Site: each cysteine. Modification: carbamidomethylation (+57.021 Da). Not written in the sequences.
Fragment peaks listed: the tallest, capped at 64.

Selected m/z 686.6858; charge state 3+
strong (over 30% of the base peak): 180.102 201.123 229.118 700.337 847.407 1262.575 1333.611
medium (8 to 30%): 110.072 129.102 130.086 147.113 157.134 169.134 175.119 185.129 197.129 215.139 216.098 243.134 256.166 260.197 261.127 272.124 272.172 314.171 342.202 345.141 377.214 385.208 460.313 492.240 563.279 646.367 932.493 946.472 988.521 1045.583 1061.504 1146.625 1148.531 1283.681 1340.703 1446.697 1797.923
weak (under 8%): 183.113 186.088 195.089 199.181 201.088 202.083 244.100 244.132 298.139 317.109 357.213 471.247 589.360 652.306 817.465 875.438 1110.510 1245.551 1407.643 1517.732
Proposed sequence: LM[Oxidation]SQELGHTIDEVESLIK
Conf.: 0.99
Modifications: oxidation on M2 | Elemental formula: C88H148N22O32S | Calculated mass: 2057.0351 Da | Matched intensity: 25% | Residues the ladder does not order: L1-M2, S3-L6, E12-V13, S15-L16
Fragment assignments: {"immonium H": 110.07, "y1-18": 129.10, "y1-17": 130.09, "y1": 147.11, "b2-64": 197.13, "y2": 260.20, "b2": 261.13, "internal-SQE": 345.14, "y4": 460.31, "y5": 589.36, "b6-18": 700.34, "y7": 817.47, "y8": 932.49, "y9": 1045.58, "y10": 1146.63, "y11": 1283.68, "y12": 1340.70, "y16": 1797.92}

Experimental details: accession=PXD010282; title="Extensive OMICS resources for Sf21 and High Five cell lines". The study covers Spodoptera frugiperda and Trichoplusia ni. Sample details: strain: Sf21; material: cells; extract: tryptic peptides, high pH reversed-phase prefractionated; method: MaxQuant Andromeda peak list, HCD FTMS. The peptides result from digestion with trypsin. These are deconvoluted peaks, so an ion of higher charge, the precursor included, can appear at its 1+ m/z.